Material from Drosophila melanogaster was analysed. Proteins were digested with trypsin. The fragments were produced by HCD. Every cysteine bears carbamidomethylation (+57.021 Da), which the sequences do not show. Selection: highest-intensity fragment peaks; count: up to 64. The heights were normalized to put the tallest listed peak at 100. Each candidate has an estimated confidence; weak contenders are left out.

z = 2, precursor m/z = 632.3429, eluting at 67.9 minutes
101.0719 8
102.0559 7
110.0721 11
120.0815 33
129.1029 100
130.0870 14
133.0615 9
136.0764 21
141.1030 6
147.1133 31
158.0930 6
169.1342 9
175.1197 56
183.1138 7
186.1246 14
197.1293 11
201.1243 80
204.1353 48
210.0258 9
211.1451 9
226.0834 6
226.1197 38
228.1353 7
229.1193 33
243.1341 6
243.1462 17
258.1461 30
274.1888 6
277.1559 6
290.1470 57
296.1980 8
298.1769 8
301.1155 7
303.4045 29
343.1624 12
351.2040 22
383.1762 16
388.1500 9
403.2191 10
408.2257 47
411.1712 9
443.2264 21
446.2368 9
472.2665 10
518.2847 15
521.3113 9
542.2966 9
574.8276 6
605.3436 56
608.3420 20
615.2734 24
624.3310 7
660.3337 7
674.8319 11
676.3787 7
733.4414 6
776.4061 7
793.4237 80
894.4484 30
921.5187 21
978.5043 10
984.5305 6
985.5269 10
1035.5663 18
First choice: DLNKGQSIGFGK, probability 99%
PTMs: none
Elemental formula: C55H90N16O18
Monoisotopic mass: 1262.6619 Da
Mass error: +7.4 ppm
Bonds covered: 10 of 11
Protein: Small ribosomal subunit protein uS5m (mRpS5, Q8SYP9)
Residues: 80-91
Taxon: Drosophila melanogaster
Precursor neutral mass: 1262.671 Da
Assigned peaks:
Q immonium: 101.0719
F immonium: 120.0815
y1-H2O: 129.1029
y1-NH3: 130.0870
y1: 147.1133
y2-H2O: 186.1246
a2: 201.1243
y2: 204.1353
b2: 229.1193
internal-SIG: 258.1461
b3: 343.1624
y3: 351.2040
y4: 408.2257
y10++: 518.2847
y5: 521.3113
y11++: 574.8276
y6: 608.3420
y8: 793.4237
y9: 921.5187
y10: 1035.5663